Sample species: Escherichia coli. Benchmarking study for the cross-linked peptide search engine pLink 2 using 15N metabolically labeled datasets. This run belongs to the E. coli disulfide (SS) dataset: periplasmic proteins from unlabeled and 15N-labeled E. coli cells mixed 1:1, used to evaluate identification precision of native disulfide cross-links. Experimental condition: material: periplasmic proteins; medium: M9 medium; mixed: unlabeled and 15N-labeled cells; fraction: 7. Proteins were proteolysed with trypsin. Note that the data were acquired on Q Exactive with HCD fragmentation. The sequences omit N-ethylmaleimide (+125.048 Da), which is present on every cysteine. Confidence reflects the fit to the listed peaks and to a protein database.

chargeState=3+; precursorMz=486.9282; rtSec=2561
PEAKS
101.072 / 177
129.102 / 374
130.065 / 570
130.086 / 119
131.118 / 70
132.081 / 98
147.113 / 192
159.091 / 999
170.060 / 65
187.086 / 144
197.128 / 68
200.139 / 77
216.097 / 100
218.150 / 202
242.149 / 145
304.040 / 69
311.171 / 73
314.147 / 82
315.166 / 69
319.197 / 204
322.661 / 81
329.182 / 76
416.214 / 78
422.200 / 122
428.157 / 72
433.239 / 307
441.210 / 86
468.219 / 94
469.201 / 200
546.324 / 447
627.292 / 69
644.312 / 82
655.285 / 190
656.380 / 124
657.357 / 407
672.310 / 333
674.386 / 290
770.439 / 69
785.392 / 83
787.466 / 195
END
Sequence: KADNGWLQLNTAK
Confidence in the match: 99%
Calculated monoisotopic mass: 1457.7627 Da | Bonds covered: 9 of 12 | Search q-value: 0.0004 | Protein: 5-hydroxyisourate hydrolase (hiuH, Q8XB75) | Protein's organism: Escherichia coli | Precursor neutral mass: 1457.763 Da | Order not fixed by the main ion series: K1-A2, N4-W6
What each peak is: 159.091 W immonium, 546.324 y5, 657.357 y6-NH3, 129.102 y1-H2O, 672.310 b6, 433.239 y4, 674.386 y6, 319.197 y3, 218.150 y2, 469.201 b5-NH3, 787.466 y7, 147.113 y1, 655.285 b6-NH3, 101.072 Q immonium, 242.149 int. LQ, 130.086 y1-NH3, 216.097 int. NT, 468.219 b5-H2O, 785.392 b7, 644.312 a6, 416.214 y4-NH3, 200.139 b2, 329.182 y6-NH3++, 315.166 b3, 770.439 y7-NH3